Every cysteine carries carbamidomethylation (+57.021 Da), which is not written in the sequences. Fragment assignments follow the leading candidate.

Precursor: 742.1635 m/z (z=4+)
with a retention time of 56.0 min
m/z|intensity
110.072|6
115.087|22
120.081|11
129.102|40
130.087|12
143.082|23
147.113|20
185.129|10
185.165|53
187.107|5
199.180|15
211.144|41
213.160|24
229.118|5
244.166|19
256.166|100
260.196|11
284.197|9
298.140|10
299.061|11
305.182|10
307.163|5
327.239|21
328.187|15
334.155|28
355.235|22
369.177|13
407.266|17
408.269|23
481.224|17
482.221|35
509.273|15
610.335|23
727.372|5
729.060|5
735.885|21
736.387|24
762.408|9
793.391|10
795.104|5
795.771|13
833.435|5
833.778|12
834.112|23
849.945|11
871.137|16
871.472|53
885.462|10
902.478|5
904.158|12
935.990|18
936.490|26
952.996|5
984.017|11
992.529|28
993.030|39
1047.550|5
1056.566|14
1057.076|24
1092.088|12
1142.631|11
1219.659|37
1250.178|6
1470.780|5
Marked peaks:
b3+ 256.17
internal LV-CO 185.17
y1-H2O+ 129.10
y18++ isotope 993.03
y11+ 1219.66
y18++ 992.53
y17++ isotope 936.49
internal LV 213.16
y19++ isotope 1057.08
y13++ isotope 736.39
y11++ 610.34
b2+ 143.08
a2+ 115.09
b4+ 355.24
a4+ 327.24
y13++ 735.89
y1+ 147.11
y17++ 935.99
y24+++ 871.14
y5+ 509.27
internal VID 328.19
y19++ 1056.57
y20++ 1092.09
y1-NH3+ 130.09
y25+++ 904.16
F immonium 120.08
y21++ 1142.63
y18-NH3++ 984.02
y15++ 849.95
y16++ 885.46
y14++ 793.39
y3+ 305.18
internal AL 185.13
internal ALV 284.20
H immonium 110.07
y19-H2O++ 1047.55
y13+ 1470.78
y23+++ 833.44
y22+++ 795.10
y13-NH3++ 727.37
internal ID 229.12
Call: AALVIDVTAKLTAIDNHPMNRVLGFGTK
Est. probability: 99%
Also possible: -
Modified residues: none
Error: +1.0 ppm
Share of listed intensity explained: 68%
Backbone bonds with an ion: 18 of 27
Source protein: Apoptosis facilitator Bcl-2-like protein 14 (BCL2L14, Q9BZR8)
Location: 272-299
Organism: Homo sapiens
Order not fixed by the main ion series: N16-H17, P18-L23, G24-F25, G26-T27

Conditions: Sample origin: Homo sapiens. Cleaved with trypsin. Peptide fragmentation: HCD.